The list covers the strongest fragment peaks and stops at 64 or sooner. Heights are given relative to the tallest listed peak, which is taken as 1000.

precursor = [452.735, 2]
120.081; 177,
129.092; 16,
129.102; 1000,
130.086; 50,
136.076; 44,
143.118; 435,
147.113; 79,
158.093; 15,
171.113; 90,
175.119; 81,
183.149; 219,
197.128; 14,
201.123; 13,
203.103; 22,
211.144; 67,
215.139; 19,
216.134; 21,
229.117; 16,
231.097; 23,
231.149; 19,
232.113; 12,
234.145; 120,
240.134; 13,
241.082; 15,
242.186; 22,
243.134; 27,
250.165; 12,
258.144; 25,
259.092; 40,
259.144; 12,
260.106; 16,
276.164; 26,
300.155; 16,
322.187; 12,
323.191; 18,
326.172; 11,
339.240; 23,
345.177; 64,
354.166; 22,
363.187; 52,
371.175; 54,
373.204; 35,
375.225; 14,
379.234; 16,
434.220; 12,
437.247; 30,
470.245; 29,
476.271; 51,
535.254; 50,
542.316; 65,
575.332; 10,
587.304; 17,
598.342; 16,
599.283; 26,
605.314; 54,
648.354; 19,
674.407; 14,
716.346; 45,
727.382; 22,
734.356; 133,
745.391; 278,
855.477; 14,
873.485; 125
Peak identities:
y1	147.113
y2	234.145
y3	363.187
y4	476.271
y5	605.314
y6	734.356
b2	171.113
b3	300.155
y1-H2O	129.102
y1-NH3	130.086
y2-H2O	216.134
y3-H2O	345.177
y5-H2O	587.304
y6-H2O	716.346
a2	143.118
Best hit: GLEEIESK
Match confidence: confident
Modifications: none | Monoisotopic mass: 903.4549 Da | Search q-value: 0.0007 | Measured neutral mass: 903.455 Da | Stretches of unproven order: G1-L2
Another precursor seems to contribute: FKPIKPLC(cam)VEK/3 at m/z 453.60, with y3 375.225, y4 535.254, y6 745.391, y7 873.485

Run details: Conditions of this sample: organism: Metallosphaera javensis and Candidatus Micrarchaeota ARM-1; material: whole cells; treatment: co-culture with symbiont ARM-1. The proteins had been digested by trypsin. These are HCD spectra acquired on Orbitrap Exploris 480.